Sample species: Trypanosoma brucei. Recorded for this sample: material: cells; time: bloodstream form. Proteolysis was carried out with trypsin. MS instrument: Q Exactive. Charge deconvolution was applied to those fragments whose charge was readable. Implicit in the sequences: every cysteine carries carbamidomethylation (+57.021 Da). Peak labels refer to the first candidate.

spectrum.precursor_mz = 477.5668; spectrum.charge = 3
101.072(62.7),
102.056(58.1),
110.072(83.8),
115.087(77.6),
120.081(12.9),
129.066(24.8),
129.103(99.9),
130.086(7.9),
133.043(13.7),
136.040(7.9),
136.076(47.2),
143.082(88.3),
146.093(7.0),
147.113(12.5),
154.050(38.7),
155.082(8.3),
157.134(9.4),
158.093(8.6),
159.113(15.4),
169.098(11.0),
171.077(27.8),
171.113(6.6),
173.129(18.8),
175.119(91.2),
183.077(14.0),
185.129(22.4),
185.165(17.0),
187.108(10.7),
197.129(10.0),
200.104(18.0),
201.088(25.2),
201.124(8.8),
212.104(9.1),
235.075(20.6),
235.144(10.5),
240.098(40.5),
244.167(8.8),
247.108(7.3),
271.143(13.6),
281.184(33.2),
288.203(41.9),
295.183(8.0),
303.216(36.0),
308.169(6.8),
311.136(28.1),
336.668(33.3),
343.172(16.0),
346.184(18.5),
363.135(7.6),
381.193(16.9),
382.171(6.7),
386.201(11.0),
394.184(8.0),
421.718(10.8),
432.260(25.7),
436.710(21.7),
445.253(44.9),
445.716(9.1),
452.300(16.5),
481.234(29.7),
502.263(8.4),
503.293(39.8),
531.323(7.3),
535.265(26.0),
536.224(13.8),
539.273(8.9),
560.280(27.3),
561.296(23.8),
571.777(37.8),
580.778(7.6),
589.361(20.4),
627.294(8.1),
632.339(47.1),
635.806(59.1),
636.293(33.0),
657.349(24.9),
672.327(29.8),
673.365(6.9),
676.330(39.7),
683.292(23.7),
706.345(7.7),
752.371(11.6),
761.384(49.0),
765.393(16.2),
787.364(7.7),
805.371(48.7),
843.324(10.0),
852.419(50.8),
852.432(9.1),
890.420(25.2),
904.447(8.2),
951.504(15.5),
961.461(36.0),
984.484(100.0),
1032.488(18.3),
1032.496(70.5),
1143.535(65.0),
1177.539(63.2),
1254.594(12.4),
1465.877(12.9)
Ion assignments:
  175.119 y1
  303.216 y2
  432.260 y3
  503.293 y4
  632.339 y5
  761.384 y6
  381.193 y6^2
  890.420 y7
  445.716 y7^2
  961.461 y8
  481.234 y8^2
  1032.496 y9
  580.778 y10^2
  143.082 b2
  271.143 b3
  158.093 y1-17
  436.710 y7-18^2
  1143.535 y10-17
  571.777 y10-18^2
  635.806 y11-18^2
  636.293 y11-17^2
  382.171 b4-17
  115.087 a2
  101.072 imm Q
  102.056 imm E
First choice: AAQQAAEEEAEKR
ID confidence: 99%
Also possible: none in contention
Modified residues: none
Molecular formula: C57H95N19O24
Calculated monoisotopic mass: 1429.6797 Da
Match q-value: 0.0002
Protein: IQ motif and ubiquitin-like domain-containing protein (Tb07.13M20.660, Q57Y89)
Species: Trypanosoma brucei
Neutral mass: 1429.679 Da
Order taken from the database: none